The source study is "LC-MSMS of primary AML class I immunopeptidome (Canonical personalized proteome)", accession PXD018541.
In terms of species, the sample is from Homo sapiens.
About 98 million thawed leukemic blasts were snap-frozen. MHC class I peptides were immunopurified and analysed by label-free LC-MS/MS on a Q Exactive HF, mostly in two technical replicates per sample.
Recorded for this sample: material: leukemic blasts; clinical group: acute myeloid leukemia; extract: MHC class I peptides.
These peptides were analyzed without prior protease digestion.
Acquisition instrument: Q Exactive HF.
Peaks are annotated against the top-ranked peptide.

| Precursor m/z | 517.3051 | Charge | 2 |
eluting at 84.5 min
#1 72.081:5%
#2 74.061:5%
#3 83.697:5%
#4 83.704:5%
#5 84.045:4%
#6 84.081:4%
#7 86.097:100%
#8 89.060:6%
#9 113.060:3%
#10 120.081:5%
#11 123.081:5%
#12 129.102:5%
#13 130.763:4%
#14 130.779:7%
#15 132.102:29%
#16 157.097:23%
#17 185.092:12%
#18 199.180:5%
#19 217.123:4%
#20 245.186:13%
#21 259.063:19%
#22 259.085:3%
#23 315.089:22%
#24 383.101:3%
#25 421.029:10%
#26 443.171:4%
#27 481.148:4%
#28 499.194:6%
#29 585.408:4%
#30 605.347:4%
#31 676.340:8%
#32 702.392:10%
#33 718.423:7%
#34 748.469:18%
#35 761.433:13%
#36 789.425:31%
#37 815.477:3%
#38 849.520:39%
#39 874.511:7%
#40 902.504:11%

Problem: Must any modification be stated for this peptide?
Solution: The answer is no.

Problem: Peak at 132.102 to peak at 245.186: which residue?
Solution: The two peaks differ by 113.084; this matches leucine or isoleucine (L/I), residue mass 113.084.

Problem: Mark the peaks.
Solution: 132.102 (y(1) +L), 245.186 (y(2) +L), 585.408 (y(5) +RAL), 748.469 (y(6) +Y), 849.520 (y(7) +T), 185.092 (b(2) +SP), 676.340 (b(6)), 789.425 (b(7) +L), 902.504 (b(8) +L), 157.097 (a(2)), 761.433 (a(7)), 874.511 (a(8)), 702.392 (internal PTYRAL), 74.061 (imm(T)), 86.097 (imm(L/I))

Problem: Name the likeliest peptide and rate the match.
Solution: SPTYRALLL
Reliability: very high

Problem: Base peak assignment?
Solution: The signal at m/z 86.097 corresponds to imm(L/I), namely the immonium ion of leucine or isoleucine.

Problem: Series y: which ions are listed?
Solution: y1, y2, y5, y6 and y7.